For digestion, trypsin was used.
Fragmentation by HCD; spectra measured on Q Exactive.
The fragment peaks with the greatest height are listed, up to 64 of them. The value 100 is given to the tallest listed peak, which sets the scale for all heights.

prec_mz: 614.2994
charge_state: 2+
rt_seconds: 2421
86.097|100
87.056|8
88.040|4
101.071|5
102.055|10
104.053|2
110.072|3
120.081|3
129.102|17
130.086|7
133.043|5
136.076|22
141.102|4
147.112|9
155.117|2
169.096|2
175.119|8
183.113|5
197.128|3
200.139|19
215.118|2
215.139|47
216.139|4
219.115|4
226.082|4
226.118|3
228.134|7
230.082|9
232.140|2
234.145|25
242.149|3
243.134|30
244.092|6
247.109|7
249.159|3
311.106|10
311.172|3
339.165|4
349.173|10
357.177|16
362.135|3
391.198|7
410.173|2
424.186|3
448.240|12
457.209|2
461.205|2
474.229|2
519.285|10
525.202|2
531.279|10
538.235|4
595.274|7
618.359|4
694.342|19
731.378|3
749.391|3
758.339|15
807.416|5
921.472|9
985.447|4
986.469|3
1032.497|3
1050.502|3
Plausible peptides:
1. LENIYM[Oxidation]VDSK 99%
Mods: oxidation on M6 | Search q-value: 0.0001
Marked peaks: 147.112 [y1]; 234.145 [y2]; 349.173 [y3]; 448.240 [y4]; 595.274 [y5]; 758.339 [y6]; 243.134 [b2]; 357.177 [b3]; 129.102 [y1-H2O]; 130.086 [y1-NH3]; 531.279 [y5-CH4SO]; 694.342 [y6-CH4SO]; 921.472 [y8-CH4SO]; 1050.502 [y9-CH4SO]; 339.165 [b3-H2O]; 215.139 [a2]; 200.139 [NI-CO internal]; 219.115 [M[Oxidation]V-CO internal]; 226.082 [EN-H2O internal]; 228.134 [NI internal]; 244.092 [EN internal]; 247.109 [M[Oxidation]V internal]; 311.106 [YM[Oxidation] internal]; 362.135 [M[Oxidation]VD internal]; 391.198 [NIY internal]; 410.173 [YM[Oxidation]V internal]; 424.186 [IYM[Oxidation] internal]; 525.202 [YM[Oxidation]VD internal]; 538.235 [NIYM[Oxidation] internal]; 86.097 [Imm-L/I]; 87.056 [Imm-N]; 88.040 [Imm-D]; 102.055 [Imm-E]; 104.053 [Imm-M]; 136.076 [Imm-Y]